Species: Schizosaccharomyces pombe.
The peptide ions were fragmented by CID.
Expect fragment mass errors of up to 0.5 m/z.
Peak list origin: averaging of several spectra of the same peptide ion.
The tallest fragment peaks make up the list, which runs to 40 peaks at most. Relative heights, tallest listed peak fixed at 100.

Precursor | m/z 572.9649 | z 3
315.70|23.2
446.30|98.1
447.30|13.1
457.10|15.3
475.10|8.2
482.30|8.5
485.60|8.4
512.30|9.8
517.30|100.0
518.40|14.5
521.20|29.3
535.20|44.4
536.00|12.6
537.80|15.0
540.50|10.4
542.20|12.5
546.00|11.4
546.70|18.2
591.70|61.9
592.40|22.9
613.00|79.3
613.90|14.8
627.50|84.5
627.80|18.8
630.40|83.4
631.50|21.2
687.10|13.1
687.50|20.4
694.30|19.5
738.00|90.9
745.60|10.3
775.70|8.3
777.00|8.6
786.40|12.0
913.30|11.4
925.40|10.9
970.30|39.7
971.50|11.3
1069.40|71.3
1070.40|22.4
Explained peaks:
mz,ion
517.30,y5
446.30,y4
738.00,y14 2+
627.50,b12-H2O 2+
630.40,y6
613.00,y12 2+
535.20,b10-H2O 2+
315.70,y6 2+
631.50,y6 13C
694.30,y13 2+
518.40,y5 13C
447.30,y4 13C
786.40,y8
777.00,b15-H2O 2+
Peptide: EISYTHAEGVLAGELK (strong)
PTMs: none
Explained intensity: 58%
Source protein: Probable glutamine--fructose-6-phosphate aminotransferase [isomerizing] (SPBC12C2.11, Q09740)
Location: 578-593
Residues whose order the peaks leave open: E1-I2, T5-E8, G9-V10, G13-K16